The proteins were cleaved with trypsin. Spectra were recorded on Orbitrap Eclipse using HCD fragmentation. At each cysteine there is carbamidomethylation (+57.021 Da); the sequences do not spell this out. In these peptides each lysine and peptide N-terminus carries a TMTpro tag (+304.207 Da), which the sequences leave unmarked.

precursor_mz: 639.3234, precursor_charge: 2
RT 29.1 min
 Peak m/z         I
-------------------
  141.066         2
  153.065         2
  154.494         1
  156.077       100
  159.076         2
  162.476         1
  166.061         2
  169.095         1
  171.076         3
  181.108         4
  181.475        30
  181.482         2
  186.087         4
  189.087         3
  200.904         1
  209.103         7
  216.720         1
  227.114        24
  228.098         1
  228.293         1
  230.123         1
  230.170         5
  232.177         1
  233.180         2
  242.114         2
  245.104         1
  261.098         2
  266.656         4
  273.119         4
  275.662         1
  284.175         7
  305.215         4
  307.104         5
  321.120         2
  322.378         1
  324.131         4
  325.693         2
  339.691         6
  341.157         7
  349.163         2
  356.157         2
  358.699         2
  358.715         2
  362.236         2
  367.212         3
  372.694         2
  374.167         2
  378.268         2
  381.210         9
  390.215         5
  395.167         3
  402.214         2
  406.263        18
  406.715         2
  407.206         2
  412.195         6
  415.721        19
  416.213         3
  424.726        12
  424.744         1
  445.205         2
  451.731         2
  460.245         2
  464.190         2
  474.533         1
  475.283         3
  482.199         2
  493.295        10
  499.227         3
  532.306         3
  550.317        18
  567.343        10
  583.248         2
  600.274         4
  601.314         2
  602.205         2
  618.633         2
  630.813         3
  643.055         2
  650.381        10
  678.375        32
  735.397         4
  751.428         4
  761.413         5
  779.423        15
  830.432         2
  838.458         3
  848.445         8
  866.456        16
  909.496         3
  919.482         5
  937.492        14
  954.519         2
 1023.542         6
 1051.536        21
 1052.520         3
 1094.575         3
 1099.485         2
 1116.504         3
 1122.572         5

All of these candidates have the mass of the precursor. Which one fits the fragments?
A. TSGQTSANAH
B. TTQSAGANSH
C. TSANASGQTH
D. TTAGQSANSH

A, sequence TSGQTSANAH. Matched b and y ions per candidate: 15 for A, 3 for B, 6 for C and 3 for D.

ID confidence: confident, 99%
Ion assignments: 141.066 [int(SA-H2O)]; 156.077 [y1]; 159.076 [int(SA)]; 171.076 [int(TS-H2O)]; 186.087 [int(GQ)]; 189.087 [int(TS)]; 209.103 [y2-H2O]; 227.114 [y2]; 273.119 [int(SGQ)]; 305.215 [whole tag]; 324.131 [y3-NH3]; 341.157 [y3]; 356.157 [y7-NH3 2+]; 374.167 [int(SGQT)]; 378.268 [a1]; 395.167 [y4-NH3]; 406.263 [b1]; 412.195 [y4]; 475.283 [b2-H2O]; 482.199 [y5-NH3]; 493.295 [b2]; 499.227 [y5]; 532.306 [b3-H2O]; 550.317 [b3]; 583.248 [y6-NH3]; 600.274 [y6]; 630.813 [precursor-NH3 2+]; 650.381 [a4]; 678.375 [b4]; 751.428 [a5]; 761.413 [b5-H2O]; 779.423 [b5]; 838.458 [a6]; 848.445 [b6-H2O]; 866.456 [b6]; 909.496 [a7]; 919.482 [b7-H2O]; 937.492 [b7]; 1023.542 [a8]; 1051.536 [b8]; 1094.575 [a9]; 1122.572 [b9]